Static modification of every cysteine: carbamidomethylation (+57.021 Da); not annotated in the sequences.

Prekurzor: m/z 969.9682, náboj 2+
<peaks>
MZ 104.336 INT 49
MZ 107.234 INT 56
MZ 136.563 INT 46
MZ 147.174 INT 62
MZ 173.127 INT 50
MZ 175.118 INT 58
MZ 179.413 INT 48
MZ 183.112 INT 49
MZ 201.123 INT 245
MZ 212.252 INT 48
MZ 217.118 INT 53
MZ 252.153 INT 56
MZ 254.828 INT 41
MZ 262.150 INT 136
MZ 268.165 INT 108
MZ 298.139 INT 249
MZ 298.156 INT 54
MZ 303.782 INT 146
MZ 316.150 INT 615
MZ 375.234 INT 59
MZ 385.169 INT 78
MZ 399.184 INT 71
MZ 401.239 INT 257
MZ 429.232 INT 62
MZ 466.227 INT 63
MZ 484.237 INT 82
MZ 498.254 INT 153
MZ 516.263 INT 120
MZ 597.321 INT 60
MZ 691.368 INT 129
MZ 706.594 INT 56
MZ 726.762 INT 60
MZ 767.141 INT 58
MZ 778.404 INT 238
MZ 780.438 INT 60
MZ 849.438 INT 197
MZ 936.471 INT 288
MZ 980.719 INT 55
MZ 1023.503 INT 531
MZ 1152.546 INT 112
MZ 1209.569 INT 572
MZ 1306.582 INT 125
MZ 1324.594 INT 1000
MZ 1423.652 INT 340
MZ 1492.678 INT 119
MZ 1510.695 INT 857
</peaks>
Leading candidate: VTDISVDGESSASSTQLSR (secure, 99%)
Calculated monoisotopic mass: 1937.9178 Da | Precursor mass error: +2.1 ppm | Backbone bonds with an ion: 15 of 18 | Protein: 28 kDa heat- and acid-stable phosphoprotein-like (LOC116298913, A0A6P8I5Y7) | Position in protein: 89-107 | Residues the ladder does not order: V1-T2, S14-Q16
Ions assigned: [(173.127, "a2"), (175.118, "y1"), (183.112, "b2-H2O"), (201.123, "b2"), (262.150, "y2"), (298.139, "b3-H2O"), (316.150, "b3"), (375.234, "y3"), (401.239, "a4"), (429.232, "b4"), (498.254, "b5-H2O"), (516.263, "b5"), (597.321, "b6-H2O"), (691.368, "y6"), (778.404, "y7"), (849.438, "y8"), (936.471, "y9"), (1023.503, "y10"), (1152.546, "y11"), (1209.569, "y12"), (1306.582, "y13-H2O"), (1324.594, "y13"), (1423.652, "y14"), (1492.678, "y15-H2O"), (1510.695, "y15")]

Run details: The specimen is from Actinia fragacea. Conditions of this sample: extract: SDT buffer protein extract, trypsin digest. Digestion was done with trypsin. Instrument = Q Exactive HF; fragmentation = HCD.